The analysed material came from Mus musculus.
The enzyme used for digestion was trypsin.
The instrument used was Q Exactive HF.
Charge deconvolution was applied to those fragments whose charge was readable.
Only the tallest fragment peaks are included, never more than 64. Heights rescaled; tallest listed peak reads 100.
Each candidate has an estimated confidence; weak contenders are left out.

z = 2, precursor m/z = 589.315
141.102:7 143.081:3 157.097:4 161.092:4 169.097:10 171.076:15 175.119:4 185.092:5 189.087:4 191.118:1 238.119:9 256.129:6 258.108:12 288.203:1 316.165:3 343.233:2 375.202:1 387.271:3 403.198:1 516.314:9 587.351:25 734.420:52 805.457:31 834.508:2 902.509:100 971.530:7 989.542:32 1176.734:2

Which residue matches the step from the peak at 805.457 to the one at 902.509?
The difference is 97.052, which corresponds to proline (P), residue mass 97.053.

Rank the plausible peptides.
1. STSPAFAEVLR (prob. 0.99)

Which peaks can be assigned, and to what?
141.102: int(PA-CO); 157.097: int(SP-CO); 161.092: a2; 169.097: int(PA); 171.076: b2-H2O; 175.119: y1; 185.092: int(SP); 189.087: b2; 238.119: int(SPA-H2O); 256.129: int(SPA); 258.108: b3-H2O; 288.203: y2; 316.165: int(PAF); 387.271: y3; 403.198: int(SPAF); 516.314: y4; 587.351: y5; 734.420: y6; 805.457: y7; 902.509: y8; 971.530: y9-H2O; 989.542: y9

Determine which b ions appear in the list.
b2.

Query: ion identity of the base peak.
Peak at m/z 902.509, assigned y8: the last 8 residues (PAFAEVLR), charge 1+.